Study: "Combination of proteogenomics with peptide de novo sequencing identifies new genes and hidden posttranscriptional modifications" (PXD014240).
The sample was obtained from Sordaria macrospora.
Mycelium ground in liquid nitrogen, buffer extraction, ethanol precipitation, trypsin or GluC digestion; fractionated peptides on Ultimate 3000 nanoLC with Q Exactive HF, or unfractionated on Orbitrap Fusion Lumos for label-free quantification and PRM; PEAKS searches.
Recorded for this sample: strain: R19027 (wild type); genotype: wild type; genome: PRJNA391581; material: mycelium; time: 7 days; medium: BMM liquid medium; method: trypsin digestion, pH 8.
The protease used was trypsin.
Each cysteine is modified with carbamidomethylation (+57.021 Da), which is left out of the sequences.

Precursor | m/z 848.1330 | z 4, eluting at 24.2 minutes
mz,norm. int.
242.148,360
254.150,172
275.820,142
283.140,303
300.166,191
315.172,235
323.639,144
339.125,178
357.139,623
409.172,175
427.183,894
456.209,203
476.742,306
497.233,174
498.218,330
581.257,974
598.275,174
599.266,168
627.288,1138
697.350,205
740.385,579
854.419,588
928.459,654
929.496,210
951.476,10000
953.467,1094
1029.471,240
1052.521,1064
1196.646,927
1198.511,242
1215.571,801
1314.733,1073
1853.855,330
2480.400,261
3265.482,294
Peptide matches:
- QISDATVSSM(+15.99)TSGQTHNNNGQYTPNINSNHR - 60%
- none of these - 40%
Precursor neutral mass: 3388.503 Da
Peak identities: 951.476 -> y8; 627.288 -> y5; 1052.521 -> y9; 427.183 -> b4-NH3; 1215.571 -> y10; 854.419 -> y7; 740.385 -> y6; 242.148 -> b2; 498.218 -> b5-NH3; 697.350 -> b7-H2O; 598.275 -> b6-H2O; 497.233 -> b5-H2O; 599.266 -> b6-NH3